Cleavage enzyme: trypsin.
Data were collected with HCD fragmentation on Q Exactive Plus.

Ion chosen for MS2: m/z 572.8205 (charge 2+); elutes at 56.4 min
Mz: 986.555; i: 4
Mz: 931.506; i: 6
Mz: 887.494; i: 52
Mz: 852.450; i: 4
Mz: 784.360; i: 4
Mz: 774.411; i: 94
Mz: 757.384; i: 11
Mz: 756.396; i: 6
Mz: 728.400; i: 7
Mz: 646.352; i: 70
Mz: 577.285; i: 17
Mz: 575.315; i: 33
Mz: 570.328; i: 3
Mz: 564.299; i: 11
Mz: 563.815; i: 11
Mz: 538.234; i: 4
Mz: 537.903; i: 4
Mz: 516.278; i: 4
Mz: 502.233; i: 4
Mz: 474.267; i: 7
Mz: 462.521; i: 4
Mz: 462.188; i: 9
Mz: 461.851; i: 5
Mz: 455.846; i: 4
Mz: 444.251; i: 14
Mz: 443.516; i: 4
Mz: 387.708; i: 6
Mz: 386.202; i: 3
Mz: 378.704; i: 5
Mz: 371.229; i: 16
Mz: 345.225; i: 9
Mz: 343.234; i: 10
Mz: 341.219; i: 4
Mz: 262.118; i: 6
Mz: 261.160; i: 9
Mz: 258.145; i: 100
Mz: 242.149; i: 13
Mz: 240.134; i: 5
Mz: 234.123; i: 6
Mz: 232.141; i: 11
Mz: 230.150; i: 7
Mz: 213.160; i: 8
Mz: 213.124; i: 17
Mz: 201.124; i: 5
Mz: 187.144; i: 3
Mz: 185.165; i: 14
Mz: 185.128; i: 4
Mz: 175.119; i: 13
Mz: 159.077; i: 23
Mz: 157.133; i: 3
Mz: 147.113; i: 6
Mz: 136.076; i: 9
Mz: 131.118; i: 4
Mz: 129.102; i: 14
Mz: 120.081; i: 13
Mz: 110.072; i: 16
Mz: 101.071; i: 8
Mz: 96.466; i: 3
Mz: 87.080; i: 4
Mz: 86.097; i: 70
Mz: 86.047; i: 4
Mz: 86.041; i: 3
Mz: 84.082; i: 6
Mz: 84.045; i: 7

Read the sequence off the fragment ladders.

The 2+ precursor ion, m/z 572.8205, has neutral mass 1143.626 Da.

y-ion ladder, read starting at the C-terminus, from H2O plus a proton (19.018):
y1 175.119: +156.101 = R
y2 232.141: +57.022 = G
y3 345.225: +113.084 = L/I
y4 474.267: +129.042 = E
y5 575.315: +101.048 = T
y6 646.352: +71.037 = A
y7 774.411: +128.059 = Q
y8 887.494: +113.083 = L/I
y9 986.555: +99.061 = V
From: last y ion; to: whole peptide (MH+); difference: 158.08 = tentatively A + S, or G + T, order unknown

b series, N-terminal residue first, counted from a proton (1.007):
b2 159.077: +158.070 = tentatively A + S, or G + T, order unknown
b3 258.145: +99.068 = V
b4 371.229: +113.084 = L/I
b6 570.328: +199.099 = tentatively A + Q, order unknown

These singly charged ions give only part of the sequence: [158.070]VLQATELGR. L = Leu or Ile.

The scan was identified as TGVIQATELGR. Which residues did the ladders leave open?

The gap of 158.070 is TG, calculated 158.069.
The whole peptide comes to 1143.625 Da, against 1143.626 measured.

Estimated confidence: almost certain, 99%
Ions assigned: 175.119 = y1, 232.141 = y2, 345.225 = y3, 474.267 = y4, 575.315 = y5, 646.352 = y6, 774.411 = y7, 387.708 = y7++, 887.494 = y8, 444.251 = y8++, 986.555 = y9, 159.077 = b2, 258.145 = b3, 371.229 = b4, 570.328 = b6, 756.396 = y7-H2O, 757.384 = y7-NH3, 378.704 = y7-H2O++, 240.134 = b3-H2O, 230.150 = a3, 343.234 = a4, 563.815 = prec-H2O++, 185.165 = int(VI-CO), 213.160 = int(VI), 242.149 = int(IQ), 341.219 = int(VIQ), 84.045 = imm. E-H2O, 86.097 = imm. L/I, 101.071 = imm. Q